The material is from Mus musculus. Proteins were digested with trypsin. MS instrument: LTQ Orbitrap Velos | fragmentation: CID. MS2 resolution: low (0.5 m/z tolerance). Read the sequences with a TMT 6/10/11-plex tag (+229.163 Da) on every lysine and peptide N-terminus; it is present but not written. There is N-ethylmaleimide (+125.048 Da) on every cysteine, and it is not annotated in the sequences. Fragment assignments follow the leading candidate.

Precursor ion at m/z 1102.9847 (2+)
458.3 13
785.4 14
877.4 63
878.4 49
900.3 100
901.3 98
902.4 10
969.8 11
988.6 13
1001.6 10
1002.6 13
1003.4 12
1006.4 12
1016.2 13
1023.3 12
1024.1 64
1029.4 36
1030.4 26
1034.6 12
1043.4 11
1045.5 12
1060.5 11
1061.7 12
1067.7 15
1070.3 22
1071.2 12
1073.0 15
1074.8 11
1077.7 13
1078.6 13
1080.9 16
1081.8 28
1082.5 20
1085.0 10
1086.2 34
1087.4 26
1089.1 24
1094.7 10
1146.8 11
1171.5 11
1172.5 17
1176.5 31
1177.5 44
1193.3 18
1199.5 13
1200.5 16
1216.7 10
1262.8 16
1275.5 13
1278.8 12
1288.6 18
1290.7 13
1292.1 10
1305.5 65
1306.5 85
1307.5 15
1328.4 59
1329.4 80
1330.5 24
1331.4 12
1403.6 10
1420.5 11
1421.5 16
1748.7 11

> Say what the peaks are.
877.4 [y6]; 1006.4 [y7 +E]; 1176.5 [y9 +GL]; 1305.5 [y10 +E]; 1420.5 [y11 +D]; 458.3 [b1 +C]; 785.4 [b3 +CV]; 900.3 [b4 +D]; 1029.4 [b5 +E]; 1086.2 [b6 +G]; 1199.5 [b7 +L]; 1328.4 [b8 +E]; 1171.5 [a7]; 1030.4 [b5+i]; 1087.4 [b6+i]

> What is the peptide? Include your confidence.
CCVDEGLEPTCFER [0.99]

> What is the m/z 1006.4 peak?
mz=1006.4; ion=y7; description=the last 7 residues (EPTCFER), charge 1+

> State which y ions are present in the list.
y6, y7, y9, y10 and y11.

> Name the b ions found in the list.
b1, b3, b4, b5, b6, b7 and b8.